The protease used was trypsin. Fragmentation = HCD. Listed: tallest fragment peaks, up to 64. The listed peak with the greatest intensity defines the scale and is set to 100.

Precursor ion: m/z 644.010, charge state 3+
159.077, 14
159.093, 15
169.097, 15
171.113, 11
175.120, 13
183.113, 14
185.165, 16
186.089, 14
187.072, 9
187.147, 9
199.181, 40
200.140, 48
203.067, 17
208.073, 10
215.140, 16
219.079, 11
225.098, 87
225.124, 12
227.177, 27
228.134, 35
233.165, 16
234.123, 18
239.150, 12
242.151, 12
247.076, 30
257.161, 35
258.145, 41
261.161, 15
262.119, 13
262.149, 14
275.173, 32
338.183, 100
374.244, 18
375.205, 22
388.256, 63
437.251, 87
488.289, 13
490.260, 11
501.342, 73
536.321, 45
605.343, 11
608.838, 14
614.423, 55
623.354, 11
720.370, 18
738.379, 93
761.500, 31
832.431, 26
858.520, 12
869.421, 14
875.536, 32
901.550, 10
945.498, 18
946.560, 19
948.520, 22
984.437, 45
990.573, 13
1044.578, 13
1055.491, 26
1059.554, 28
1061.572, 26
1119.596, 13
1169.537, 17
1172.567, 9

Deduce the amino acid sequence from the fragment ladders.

The precursor, m/z 644.010 with charge state 3+, has neutral mass 1929.008 Da.

y series (read from the C-terminus; start 19.018, water plus a proton):
y2 275.173: +256.155 = a gap, perhaps K + Q
y3 388.256: +113.083 = L/I
y4 501.342: +113.086 = L/I
y5 614.423: +113.081 = L/I
y6 761.500: +147.077 = F
y7 875.536: +114.036 = N
Step from the final y ion to the whole peptide (MH+): 1054.48 = residues not identified by this step

With a proton (1.007) as the starting point, the b ladder from the N-terminus reads:
b2 225.098: +224.091 = a gap, perhaps H + S
b3 338.183: +113.085 = L/I
b4 437.251: +99.068 = V
b5 536.321: +99.070 = V
b6 623.354: +87.033 = S
b7 738.379: +115.025 = D
b8 869.421: +131.042 = M
b9 984.437: +115.016 = D
b10 1055.491: +71.054 = A
b11 1169.537: +114.046 = N

That gives [gap 224.091]LVVSDMDANFLLL[gap 256.155]; these steps do not settle the rest. Mass does not tell L from I, so L stands for either.

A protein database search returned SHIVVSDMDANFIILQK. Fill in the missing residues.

224.091: SH, 224.091 by calculation
256.155: QK, 256.154 by calculation
Its calculated mass is 1929.003 Da, and the precursor gives 1929.008.

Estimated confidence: almost certain, 99%
Ions assigned: b3 at 338.18, b7 at 738.38, b4 at 437.25, b2 at 225.10, y4 at 501.34, y3 at 388.26, y5 at 614.42, b9 at 984.44, b5 at 536.32, y2-NH3 at 258.15, int II-CO at 199.18, y2-H2O at 257.16, y2 at 275.17, y7 at 875.54, y6 at 761.50, int DM at 247.08, int II at 227.18, b10 at 1055.49, int NFI at 375.21, int NF-CO at 234.12, int FII at 374.24, b7-H2O at 720.37, int SD at 203.07, b11 at 1169.54, int FI-CO at 233.17, int FI at 261.16, int DA-CO at 159.08, int AN at 186.09, b8 at 869.42, int NFII at 488.29, y9-NH3 at 1044.58, int NF at 262.12, int LQ at 242.15, y7-NH3 at 858.52, b6 at 623.35, int DM-CO at 219.08, b6-H2O at 605.34, int DA at 187.07